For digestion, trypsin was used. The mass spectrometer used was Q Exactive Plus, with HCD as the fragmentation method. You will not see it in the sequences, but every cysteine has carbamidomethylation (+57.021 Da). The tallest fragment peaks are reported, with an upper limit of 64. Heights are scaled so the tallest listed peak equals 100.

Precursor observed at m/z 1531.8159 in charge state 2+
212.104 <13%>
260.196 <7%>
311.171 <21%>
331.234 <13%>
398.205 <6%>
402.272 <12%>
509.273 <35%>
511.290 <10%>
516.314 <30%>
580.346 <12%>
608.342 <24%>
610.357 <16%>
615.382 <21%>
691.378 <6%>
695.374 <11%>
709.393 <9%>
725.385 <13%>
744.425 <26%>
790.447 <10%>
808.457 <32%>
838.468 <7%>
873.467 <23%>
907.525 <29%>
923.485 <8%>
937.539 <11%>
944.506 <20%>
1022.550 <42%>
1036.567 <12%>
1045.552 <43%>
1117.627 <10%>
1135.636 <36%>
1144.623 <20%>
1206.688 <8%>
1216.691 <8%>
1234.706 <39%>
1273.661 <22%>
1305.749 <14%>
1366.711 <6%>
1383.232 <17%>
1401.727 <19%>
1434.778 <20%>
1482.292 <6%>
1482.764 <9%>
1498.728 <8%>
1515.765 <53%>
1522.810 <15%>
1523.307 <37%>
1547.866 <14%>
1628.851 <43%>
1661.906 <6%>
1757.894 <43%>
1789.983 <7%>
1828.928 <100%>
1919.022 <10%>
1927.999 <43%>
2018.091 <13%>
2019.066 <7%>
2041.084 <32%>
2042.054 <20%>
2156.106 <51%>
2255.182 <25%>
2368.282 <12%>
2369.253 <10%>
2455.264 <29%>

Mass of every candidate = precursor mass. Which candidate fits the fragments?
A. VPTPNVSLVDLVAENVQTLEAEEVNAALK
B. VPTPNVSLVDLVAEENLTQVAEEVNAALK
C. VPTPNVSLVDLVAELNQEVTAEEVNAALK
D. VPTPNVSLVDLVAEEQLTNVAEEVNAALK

Selected: C, VPTPNVSLVDLVAELNQEVTAEEVNAALK. Compare the matched b and y ions: 29 for A, 29 for B, 38 for C and 29 for D.

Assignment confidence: confident, 99%
Peaks accounted for: 212.104 is int(PN) | 260.196 is y2 | 311.171 is int(PNV) | 331.234 is y3 | 398.205 is int(PNVS) | 402.272 is y4 | 509.273 is b5 | 511.290 is int(PNVSL) | 516.314 is y5 | 580.346 is a6 | 608.342 is b6 | 610.357 is int(PNVSLV) | 615.382 is y6 | 695.374 is b7 | 744.425 is y7 | 790.447 is b8-H2O | 808.457 is b8 | 873.467 is y8 | 907.525 is b9 | 944.506 is y9 | 1022.550 is b10 | 1045.552 is y10 | 1117.627 is b11-H2O | 1135.636 is b11 | 1144.623 is y11 | 1216.691 is b12-H2O | 1234.706 is b12 | 1273.661 is y12 | 1305.749 is b13 | 1383.232 is y26++ | 1401.727 is y13 | 1434.778 is b14 | 1482.292 is y28++ | 1498.728 is y14-NH3 | 1515.765 is y14 | 1522.810 is p-H2O++ | 1523.307 is p-NH3++ | 1547.866 is b15 | 1628.851 is y15 | 1661.906 is b16 | 1757.894 is y16 | 1789.983 is b17 | 1828.928 is y17 | 1919.022 is b18 | 1927.999 is y18 | 2018.091 is b19 | 2041.084 is y19 | 2156.106 is y20 | 2255.182 is y21 | 2368.282 is y22